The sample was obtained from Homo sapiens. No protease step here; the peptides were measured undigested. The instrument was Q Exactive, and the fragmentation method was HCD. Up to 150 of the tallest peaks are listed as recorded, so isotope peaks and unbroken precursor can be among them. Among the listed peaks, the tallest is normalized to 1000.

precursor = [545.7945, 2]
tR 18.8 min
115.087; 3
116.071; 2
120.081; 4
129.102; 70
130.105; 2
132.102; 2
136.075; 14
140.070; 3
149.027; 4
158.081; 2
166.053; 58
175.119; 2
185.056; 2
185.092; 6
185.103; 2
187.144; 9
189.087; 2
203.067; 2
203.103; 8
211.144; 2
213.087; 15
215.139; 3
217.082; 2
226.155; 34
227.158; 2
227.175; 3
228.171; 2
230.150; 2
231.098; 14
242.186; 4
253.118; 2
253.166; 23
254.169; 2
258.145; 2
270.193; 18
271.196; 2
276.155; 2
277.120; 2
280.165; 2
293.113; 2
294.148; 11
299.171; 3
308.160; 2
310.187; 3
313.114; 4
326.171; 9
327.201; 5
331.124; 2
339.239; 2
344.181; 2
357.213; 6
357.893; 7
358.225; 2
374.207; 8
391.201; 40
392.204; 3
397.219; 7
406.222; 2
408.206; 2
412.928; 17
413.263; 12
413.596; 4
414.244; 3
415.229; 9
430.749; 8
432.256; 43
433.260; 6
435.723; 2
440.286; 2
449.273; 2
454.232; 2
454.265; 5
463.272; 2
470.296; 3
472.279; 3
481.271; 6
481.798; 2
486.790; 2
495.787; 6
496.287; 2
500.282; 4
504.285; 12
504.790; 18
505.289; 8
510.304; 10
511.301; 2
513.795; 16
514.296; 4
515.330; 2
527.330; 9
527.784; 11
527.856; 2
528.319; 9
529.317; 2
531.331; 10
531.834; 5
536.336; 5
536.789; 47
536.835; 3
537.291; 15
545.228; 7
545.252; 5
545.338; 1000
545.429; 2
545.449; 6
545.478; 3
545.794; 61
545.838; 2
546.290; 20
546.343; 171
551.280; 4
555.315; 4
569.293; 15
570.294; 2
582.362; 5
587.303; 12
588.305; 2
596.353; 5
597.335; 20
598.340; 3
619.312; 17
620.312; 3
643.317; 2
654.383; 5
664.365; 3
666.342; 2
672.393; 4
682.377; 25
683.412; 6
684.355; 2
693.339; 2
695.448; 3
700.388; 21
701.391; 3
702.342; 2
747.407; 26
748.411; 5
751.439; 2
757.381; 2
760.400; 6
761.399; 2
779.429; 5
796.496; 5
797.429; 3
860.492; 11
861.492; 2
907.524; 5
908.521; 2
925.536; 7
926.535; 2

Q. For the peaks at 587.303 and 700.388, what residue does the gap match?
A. The peaks are 113.085 apart, matching leucine or isoleucine (L/I) with residue mass 113.084.

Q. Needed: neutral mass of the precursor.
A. The neutral mass is 1089.574 Da, from (m/z − 1.00728) × 2.

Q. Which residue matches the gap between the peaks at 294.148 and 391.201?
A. The interval measures 97.053 and matches proline (P), residue mass 97.053.

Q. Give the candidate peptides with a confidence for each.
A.
* ETIKDLPKM[+15.9949] (very strong, 99%)

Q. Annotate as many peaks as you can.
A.
166.053	y1+
187.144	int(TI-CO)
203.103	a2+
211.144	int(LP)
213.087	b2-H2O+
215.139	int(TI)
226.155	int(PK)
227.158	int(PK) isotope
230.150	y2-CH4SO+
231.098	b2+
242.186	int(IK)
277.120	y2-NH3+
294.148	y2+
326.171	b3-H2O+
327.201	y3-CH4SO+
339.239	int(LPK)
344.181	b3+
357.213	int(IKD)
374.207	y6++
391.201	y3+
392.204	y3+ isotope
430.749	y7++
440.286	y4-CH4SO+
449.273	y8-CH4SO++
454.265	b4-H2O+
463.272	b8++
470.296	int(IKDL)
472.279	b4+
481.271	y8++
504.285	y4+
505.289	y4+ isotope
513.795	prec-CH4SO++
514.296	prec-CH4SO++ isotope
536.789	prec-H2O++
537.291	prec-H2O++ isotope
545.794	prec++
555.315	y5-CH4SO+
569.293	b5-H2O+
570.294	b5-H2O+ isotope
587.303	b5+
588.305	b5+ isotope
619.312	y5+
620.312	y5+ isotope
672.393	a6+
682.377	b6-H2O+
683.412	y6-CH4SO+
700.388	b6+
701.391	b6+ isotope
747.407	y6+
748.411	y6+ isotope
779.429	b7-H2O+
796.496	y7-CH4SO+
860.492	y7+
861.492	y7+ isotope
907.524	b8-H2O+
908.521	b8-H2O+ isotope
925.536	b8+
926.535	b8+ isotope